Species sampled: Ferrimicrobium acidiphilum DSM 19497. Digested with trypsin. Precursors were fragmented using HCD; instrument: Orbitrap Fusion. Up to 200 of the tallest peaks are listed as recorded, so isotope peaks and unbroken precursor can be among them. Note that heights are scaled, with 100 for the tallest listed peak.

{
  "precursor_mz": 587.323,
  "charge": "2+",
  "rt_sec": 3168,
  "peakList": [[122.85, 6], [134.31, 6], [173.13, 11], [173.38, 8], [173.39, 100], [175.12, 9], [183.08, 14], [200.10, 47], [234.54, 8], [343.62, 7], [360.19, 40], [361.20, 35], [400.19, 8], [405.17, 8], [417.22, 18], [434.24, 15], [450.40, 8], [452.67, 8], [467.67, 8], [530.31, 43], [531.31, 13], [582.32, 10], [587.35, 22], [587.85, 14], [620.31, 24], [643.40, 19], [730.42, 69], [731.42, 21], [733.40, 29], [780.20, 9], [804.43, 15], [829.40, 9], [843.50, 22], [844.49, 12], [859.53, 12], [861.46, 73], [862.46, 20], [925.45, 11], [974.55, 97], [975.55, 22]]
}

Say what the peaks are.
175.12 y1 +R | 434.24 y4 +TAS | 620.31 y5 +W | 733.40 y6 +L | 804.43 y7 +A | 861.46 y8 +G | 974.55 y9 +L | 200.10 b2 +AQ | 183.08 b2-NH3 | 862.46 y8 13C | 975.55 y9 13C

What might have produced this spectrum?
AQLGALWTASR [0.99]